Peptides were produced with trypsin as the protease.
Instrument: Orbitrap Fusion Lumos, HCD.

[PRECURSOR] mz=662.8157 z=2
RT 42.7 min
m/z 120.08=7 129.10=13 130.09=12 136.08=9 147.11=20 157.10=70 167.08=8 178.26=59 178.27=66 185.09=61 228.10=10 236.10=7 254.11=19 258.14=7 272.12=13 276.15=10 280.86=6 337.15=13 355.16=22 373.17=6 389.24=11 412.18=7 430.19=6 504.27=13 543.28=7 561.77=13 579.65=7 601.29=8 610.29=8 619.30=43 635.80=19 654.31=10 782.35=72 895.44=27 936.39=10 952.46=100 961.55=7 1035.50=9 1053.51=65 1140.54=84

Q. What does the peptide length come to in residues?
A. It contains 12 residues.

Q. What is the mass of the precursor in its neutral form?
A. 1323.617 Da, obtained as 2 × (m/z − 1.00728).

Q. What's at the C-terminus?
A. It is lysine (K).

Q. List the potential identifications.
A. SPSTGLYDN[Deamidated]LEK (almost certain, 99%)

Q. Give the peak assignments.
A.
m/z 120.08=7 [?] 129.10=13 [y(1)-18] 130.09=12 [y(1)-17] 136.08=9 [imm Y] 147.11=20 [y(1)] 157.10=70 [a(2)] 167.08=8 [b(2)-18] 178.26=59 [?] 178.27=66 [?] 185.09=61 [b(2)] 228.10=10 [?] 236.10=7 [?] 254.11=19 [b(3)-18] 258.14=7 [y(2)-18] 272.12=13 [b(3)] 276.15=10 [y(2)] 280.86=6 [?] 337.15=13 [?] 355.16=22 [b(4)-18] 373.17=6 [b(4)] 389.24=11 [y(3)] 412.18=7 [b(5)-18] 430.19=6 [b(5)] 504.27=13 [y(4)] 543.28=7 [b(6)] 561.77=13 [y(10)-18^2+] 579.65=7 [?] 601.29=8 [?] 610.29=8 [y(11)-18^2+] 619.30=43 [y(5)] 635.80=19 [?] 654.31=10 [precursor-17^2+] 782.35=72 [y(6)] 895.44=27 [y(7)] 936.39=10 [b(9)] 952.46=100 [y(8)] 961.55=7 [?] 1035.50=9 [y(9)-18] 1053.51=65 [y(9)] 1140.54=84 [y(10)]

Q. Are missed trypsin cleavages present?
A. Count: 0.